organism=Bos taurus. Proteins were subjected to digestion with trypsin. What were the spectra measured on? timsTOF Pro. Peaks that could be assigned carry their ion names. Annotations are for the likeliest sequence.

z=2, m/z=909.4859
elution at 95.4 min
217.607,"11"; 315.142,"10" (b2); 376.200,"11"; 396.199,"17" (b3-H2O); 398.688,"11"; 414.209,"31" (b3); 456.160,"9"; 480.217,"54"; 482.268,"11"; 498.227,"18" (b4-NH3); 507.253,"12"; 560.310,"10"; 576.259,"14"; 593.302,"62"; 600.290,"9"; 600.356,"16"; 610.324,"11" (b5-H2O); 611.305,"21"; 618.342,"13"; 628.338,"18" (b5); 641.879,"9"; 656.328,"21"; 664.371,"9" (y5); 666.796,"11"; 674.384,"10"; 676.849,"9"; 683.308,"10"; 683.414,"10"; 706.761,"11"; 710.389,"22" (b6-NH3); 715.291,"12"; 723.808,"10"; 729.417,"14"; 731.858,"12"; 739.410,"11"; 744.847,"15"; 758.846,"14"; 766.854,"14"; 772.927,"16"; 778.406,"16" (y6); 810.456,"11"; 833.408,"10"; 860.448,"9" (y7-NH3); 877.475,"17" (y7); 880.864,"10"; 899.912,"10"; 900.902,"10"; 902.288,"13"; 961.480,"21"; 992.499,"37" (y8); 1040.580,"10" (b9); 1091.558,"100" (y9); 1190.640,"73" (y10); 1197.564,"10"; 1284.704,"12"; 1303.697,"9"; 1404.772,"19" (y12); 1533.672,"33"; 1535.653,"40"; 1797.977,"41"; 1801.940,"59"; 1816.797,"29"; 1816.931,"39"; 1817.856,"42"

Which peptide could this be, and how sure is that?
- QWVTLVVDVNQFLEK | 99%

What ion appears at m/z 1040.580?
m/z 1040.580 is b9: the first 9 residues (QWVTLVVDV), charge 1+.

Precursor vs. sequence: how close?
The error is -8.3 ppm relative to the theoretical m/z of 909.4934.

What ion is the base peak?
m/z 1091.558, ion y9, the last 9 residues (VDVNQFLEK), charge 1+.

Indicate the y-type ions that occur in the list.
y5, y6, y7, y8, y9, y10 and y12.